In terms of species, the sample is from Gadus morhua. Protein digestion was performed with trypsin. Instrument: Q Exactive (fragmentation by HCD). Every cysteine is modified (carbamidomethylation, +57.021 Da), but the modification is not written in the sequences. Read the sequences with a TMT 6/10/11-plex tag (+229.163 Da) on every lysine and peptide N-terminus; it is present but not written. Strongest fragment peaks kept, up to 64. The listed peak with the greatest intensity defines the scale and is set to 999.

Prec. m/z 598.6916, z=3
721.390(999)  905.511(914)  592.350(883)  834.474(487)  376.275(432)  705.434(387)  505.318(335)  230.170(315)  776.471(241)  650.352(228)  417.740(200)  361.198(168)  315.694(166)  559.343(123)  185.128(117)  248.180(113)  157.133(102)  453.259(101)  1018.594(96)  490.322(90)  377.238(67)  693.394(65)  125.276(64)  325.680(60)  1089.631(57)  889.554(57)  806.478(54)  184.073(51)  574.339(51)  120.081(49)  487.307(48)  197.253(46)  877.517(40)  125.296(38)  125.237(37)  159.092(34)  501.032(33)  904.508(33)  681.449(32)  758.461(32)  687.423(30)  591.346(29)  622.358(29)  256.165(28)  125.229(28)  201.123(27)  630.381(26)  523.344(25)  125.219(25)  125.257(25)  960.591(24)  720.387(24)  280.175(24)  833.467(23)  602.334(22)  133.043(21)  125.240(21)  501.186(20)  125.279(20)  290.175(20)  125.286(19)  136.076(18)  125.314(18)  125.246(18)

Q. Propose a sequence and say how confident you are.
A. FLCALALALSEK - 99%

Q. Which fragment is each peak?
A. Imm-F at 120.08; Imm-C(cam) at 133.04; AL-28 internal at 157.13; AL internal at 185.13; LS internal at 201.12; intact tag at 230.17; ALA internal at 256.17; y1 at 376.28; b1 at 377.24; y2-18 at 487.31; b2 at 490.32; y2 at 505.32; y3-18 at 574.34; y3 at 592.35; a3 at 622.36; b3 at 650.35; y4-18 at 687.42; a4 at 693.39; y4 at 705.43; b4 at 721.39; y5-18 at 758.46; y5 at 776.47; a5 at 806.48; b5 at 834.47; a6 at 877.52; y6 at 889.55; b6 at 905.51; y7 at 960.59; b7 at 1018.59; b8 at 1089.63

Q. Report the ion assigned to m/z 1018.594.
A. Peak m/z 1018.594 -> b7: the first 7 residues (FLCALAL), charge 1+.

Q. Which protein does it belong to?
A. Hemoglobin alpha 1 (HbA1, B8XJS4), residues 130 to 141.

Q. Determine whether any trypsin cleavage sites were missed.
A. There are none.

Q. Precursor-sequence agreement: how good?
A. The theoretical m/z is 598.6915, which gives an error of +0.2 ppm.